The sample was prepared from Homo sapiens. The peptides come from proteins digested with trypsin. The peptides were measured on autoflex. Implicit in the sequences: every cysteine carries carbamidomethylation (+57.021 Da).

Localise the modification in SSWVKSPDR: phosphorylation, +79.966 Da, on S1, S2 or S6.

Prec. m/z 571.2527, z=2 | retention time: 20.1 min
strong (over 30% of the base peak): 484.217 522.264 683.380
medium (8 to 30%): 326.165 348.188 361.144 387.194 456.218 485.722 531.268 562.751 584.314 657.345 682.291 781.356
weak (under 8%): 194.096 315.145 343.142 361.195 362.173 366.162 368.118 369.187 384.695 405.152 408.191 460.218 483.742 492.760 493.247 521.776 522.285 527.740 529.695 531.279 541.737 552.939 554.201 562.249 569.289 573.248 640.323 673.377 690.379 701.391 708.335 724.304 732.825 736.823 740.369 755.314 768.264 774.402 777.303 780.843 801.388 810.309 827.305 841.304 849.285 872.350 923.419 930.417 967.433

The site is S6, and the peptide is written SSWVKS(ph)PDR. The evidence from y7^2 at 484.217, y5 at 682.291 and y6 at 781.356 fits S6 and not S2. For y7^2 at 484.217, y5 at 682.291 and y6 at 781.356, S6 gives a match and placement on S1 gives none.

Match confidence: confident
Assigned peaks: 387.194 y3, 554.201 y4, 682.291 y5, 781.356 y6, 967.433 y7, 484.217 y7^2, 527.740 y8^2, 361.144 b3, 460.218 b4, 755.314 b6, 369.187 y3-18, 456.218 y4-98, 584.314 y5-98, 683.380 y6-98, 343.142 b3-18, 657.345 b6-98, 522.264 precursor-98^2, 562.249 precursor-18^2, 562.751 precursor-17^2